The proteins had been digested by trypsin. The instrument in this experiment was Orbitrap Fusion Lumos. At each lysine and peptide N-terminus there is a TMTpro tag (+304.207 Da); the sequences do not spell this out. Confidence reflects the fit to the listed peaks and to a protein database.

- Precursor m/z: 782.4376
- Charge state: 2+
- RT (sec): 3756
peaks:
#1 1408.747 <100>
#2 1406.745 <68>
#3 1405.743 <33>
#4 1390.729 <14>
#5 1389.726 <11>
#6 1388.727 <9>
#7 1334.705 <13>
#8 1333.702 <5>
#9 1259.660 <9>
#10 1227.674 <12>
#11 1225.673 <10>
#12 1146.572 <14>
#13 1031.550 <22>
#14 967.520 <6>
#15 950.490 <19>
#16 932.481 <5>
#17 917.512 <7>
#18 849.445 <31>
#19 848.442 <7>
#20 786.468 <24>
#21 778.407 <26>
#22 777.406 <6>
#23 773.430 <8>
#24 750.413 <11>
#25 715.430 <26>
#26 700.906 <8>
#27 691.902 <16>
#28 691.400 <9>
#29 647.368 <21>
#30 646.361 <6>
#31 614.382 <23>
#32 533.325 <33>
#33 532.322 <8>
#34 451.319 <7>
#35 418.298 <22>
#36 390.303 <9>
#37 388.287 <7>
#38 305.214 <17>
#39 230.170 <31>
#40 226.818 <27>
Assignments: {"intact tag": 305.214, "a1": 390.303, "b1": 418.298, "b2": 533.325, "y2": 614.382, "b3": 647.368, "b7 2+": 691.902, "y3": 715.430, "a4": 750.413, "precursor-H2O 2+": 773.430, "b4": 778.407, "y4": 786.468, "b5": 849.445, "y5": 917.512, "b6-H2O": 932.481, "b6": 950.490, "y6": 1031.550, "y7": 1146.572}
Possible sequences:
1. LDNMATKY (0.99)
PTMs: only the fixed ones | Formula: C57[13C]14H116N12[15N]4O20S | Intensity explained: 45% | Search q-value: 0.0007 | Specificity: one end was not made by the enzyme | Residues the ladder does not order: none